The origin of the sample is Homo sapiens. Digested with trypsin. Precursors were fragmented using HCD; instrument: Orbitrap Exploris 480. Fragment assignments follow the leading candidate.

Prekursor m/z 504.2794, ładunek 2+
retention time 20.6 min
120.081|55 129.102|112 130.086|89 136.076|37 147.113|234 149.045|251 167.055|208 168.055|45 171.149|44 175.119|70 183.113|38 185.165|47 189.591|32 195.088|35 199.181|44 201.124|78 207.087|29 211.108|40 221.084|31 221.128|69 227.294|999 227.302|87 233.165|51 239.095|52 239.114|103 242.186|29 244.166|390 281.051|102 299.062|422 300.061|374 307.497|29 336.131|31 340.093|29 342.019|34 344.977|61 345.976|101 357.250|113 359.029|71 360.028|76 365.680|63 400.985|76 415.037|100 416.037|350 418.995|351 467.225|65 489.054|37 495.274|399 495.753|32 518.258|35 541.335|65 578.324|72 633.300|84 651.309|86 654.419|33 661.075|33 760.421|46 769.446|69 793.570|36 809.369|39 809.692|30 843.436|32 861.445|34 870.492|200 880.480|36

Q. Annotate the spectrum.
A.
129.102: y1-H2O
130.086: y1-NH3
147.113: y1
239.114: b2
242.186: y2-H2O
336.131: b3-H2O
357.250: y3
365.680: b7-H2O++
467.225: b4
495.274: parent-H2O++
541.335: y5
633.300: b6-H2O
651.309: b6
654.419: y6
769.446: y7
843.436: b8-H2O
861.445: b8
870.492: y8

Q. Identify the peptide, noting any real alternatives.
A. HTDLPSPLK (0.99)